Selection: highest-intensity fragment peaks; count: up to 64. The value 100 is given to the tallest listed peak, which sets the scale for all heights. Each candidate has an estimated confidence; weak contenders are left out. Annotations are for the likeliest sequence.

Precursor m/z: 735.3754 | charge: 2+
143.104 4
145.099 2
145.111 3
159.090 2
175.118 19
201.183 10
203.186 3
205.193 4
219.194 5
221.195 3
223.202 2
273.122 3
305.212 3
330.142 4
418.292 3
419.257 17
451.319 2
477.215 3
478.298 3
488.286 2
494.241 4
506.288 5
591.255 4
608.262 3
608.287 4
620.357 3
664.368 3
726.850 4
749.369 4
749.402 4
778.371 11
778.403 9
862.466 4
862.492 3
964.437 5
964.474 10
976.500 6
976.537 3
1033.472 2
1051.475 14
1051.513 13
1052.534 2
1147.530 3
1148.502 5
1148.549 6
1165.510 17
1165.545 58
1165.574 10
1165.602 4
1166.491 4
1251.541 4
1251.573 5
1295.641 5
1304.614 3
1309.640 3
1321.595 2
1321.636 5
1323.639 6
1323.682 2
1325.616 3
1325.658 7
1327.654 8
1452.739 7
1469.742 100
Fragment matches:
precursor: 1469.742
y1: 175.118
b1: 419.257
y9: 1051.513
y7: 778.371
y8: 964.474
b6: 976.500
b2: 506.288
b9: 1295.641
y5: 608.287
y3-NH3: 330.142
b4: 749.402
precursor-NH3 2+: 726.850
b5: 862.466
y4: 494.241
y5-NH3: 591.255
intact tag: 305.212
y4-NH3: 477.215
a3: 664.368
y2-NH3: 273.122
a2: 478.298
y9-H2O: 1033.472
W immonium: 159.090
b2-H2O: 488.286
ID: (+304.21)-NSWGLNFGDR
Match probability: 0.99
Other candidates: nothing close
Mods: an iTRAQ 8-plex tag on the N-terminus | Precursor error: -0.2 ppm | Matched intensity: 48% | Bonds covered: 7 of 9 | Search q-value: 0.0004 | Order not fixed by the main ion series: F7-D9

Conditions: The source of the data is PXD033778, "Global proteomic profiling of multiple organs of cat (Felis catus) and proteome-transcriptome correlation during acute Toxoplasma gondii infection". Taxonomy: Felis catus. Recorded for this sample: time: 7 days post-infection. Peptides were produced with trypsin as the protease. MS instrument: TripleTOF 5600.